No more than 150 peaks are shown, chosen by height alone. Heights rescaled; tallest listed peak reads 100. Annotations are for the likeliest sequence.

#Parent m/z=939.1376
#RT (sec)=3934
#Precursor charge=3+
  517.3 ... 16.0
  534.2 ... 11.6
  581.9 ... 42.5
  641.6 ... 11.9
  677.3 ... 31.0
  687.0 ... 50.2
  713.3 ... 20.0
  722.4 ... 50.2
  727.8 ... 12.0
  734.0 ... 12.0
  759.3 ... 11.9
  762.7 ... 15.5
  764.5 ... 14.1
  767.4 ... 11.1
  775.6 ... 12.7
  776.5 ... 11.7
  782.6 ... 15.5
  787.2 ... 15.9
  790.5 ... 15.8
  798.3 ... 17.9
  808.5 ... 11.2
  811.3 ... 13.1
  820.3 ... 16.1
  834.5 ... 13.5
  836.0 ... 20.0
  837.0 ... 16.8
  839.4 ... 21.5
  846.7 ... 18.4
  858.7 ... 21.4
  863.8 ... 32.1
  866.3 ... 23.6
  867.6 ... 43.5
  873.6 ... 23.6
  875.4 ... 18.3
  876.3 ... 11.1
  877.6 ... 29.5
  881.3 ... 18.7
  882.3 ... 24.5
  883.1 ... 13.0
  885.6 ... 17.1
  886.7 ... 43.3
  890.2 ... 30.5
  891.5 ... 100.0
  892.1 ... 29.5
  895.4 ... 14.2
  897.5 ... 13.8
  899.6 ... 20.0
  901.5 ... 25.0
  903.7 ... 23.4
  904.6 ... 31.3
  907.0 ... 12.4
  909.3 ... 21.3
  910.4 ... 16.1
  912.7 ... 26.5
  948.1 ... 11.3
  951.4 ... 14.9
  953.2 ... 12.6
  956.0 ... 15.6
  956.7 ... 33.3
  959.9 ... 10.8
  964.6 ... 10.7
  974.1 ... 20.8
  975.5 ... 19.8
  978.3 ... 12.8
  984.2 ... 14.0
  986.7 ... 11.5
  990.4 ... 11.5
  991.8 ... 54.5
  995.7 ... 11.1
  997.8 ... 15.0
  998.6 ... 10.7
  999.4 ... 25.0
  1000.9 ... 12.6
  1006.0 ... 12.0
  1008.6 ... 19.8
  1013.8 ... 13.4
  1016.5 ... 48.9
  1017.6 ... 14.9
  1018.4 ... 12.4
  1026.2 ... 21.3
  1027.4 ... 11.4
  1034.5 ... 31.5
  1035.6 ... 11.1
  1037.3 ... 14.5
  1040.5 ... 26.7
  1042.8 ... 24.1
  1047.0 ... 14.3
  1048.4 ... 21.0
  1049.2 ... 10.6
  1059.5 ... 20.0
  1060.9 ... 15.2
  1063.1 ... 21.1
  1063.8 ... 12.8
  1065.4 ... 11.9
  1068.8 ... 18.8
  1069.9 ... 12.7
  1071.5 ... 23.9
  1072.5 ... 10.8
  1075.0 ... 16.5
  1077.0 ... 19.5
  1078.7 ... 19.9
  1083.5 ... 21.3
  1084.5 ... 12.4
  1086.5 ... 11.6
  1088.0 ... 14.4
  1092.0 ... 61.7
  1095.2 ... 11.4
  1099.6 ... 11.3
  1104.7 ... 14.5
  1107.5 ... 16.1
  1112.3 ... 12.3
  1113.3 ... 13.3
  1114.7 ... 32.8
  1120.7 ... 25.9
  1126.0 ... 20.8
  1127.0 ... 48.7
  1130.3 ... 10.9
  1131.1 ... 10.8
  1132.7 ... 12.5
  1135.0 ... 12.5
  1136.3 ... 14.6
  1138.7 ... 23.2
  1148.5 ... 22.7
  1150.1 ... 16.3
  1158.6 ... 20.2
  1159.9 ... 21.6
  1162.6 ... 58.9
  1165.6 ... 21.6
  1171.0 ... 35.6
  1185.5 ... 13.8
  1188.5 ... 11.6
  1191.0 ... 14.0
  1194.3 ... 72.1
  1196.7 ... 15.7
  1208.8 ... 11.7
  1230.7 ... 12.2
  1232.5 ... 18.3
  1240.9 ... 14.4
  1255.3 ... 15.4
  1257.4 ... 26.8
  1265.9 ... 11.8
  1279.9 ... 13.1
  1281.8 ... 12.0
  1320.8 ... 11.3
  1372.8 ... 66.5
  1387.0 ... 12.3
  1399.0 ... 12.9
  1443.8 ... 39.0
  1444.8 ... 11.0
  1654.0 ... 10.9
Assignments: 517.3: y4 | 677.3: y5 | 790.5: y6 | 1162.6: y10 | 581.9: y10^2+ | 1372.8: y12 | 1114.7: y20^2+ | 1208.8: y22^2+ | 1257.4: y23^2+ | 1034.5: b10 | 687.0: b13^2+ | 1013.8: b20^2+ | 1255.3: b24^2+ | 1016.5: b10-H2O | 722.4: y13^2+ or b14^2+ | 891.5: y7 or y16^2+ | 1443.8: y13 or b14 | 1017.6: b10-H2O iso1 | 1035.6: b10 iso1
Sequence: [Carbamidomethyl]-GSTPTSPYSVPQIAPLPSSTLC[Carbamidomethyl]PIC[Carbamidomethyl]K 0.25
Observed mass: 2814.391 Da

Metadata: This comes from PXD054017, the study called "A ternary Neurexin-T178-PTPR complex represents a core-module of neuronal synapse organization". The study's record names Mus musculus and Rattus norvegicus. Protease for the digest: trypsin. Low-resolution MS/MS; allow 0.5 m/z on fragment masses.